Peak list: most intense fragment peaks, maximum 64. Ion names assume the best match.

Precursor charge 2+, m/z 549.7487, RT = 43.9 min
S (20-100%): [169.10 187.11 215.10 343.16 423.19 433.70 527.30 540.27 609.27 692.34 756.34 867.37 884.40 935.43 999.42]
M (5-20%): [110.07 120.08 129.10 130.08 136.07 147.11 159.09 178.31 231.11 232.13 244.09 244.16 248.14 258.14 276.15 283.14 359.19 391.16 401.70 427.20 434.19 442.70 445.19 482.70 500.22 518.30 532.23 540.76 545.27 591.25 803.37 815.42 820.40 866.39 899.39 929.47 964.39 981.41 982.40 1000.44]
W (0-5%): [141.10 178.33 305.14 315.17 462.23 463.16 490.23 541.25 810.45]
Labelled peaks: 147.11 y1 +K | 276.15 y2 +E | 423.19 y3 +M[+15.9949] | 609.27 y4 +W | 305.14 y4^2 | 756.34 y5 +F | 884.40 y6 +Q | 442.70 y6^2 | 999.42 y7 +D | 500.22 y7^2 | 215.10 b2 +VD | 343.16 b3 +Q | 490.23 b4 +F | 129.10 y1-H2O | 130.08 y1-NH3 | 258.14 y2-H2O | 359.19 y3-CH4SO | 545.27 y4-CH4SO | 591.25 y4-H2O | 692.34 y5-CH4SO | 820.40 y6-CH4SO | 866.39 y6-H2O | 867.37 y6-NH3 | 433.70 y6-H2O^2 | 434.19 y6-NH3^2 | 935.43 y7-CH4SO | 981.41 y7-H2O | 982.40 y7-NH3 | 187.11 a2 | 315.17 a3 | 462.23 a4 | 244.09 int(DQ) | 391.16 int(DQF) | 463.16 int(WM[+15.9949]E) | 120.08 imm(F) | 159.09 imm(W)
Plausible peptides: {"VDQFWM[+15.9949]EK": "secure"}
Molecular formula: C50H71N11O15S
Calculated mass: 1097.4852 Da
Precursor error: -2.1 ppm
Measured neutral mass: 1097.483 Da
Residues the ladder does not order: none

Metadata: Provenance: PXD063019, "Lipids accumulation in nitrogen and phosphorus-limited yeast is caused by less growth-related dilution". Species in the dataset: Yarrowia lipolytica and Rhodotorula toruloides. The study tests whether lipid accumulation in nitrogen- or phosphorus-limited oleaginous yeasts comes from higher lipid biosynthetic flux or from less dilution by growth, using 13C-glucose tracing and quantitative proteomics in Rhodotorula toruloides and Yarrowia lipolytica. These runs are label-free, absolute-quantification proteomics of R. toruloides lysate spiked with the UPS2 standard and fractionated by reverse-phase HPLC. The digest was prepared with trypsin. MS2 fragmentation method: HCD.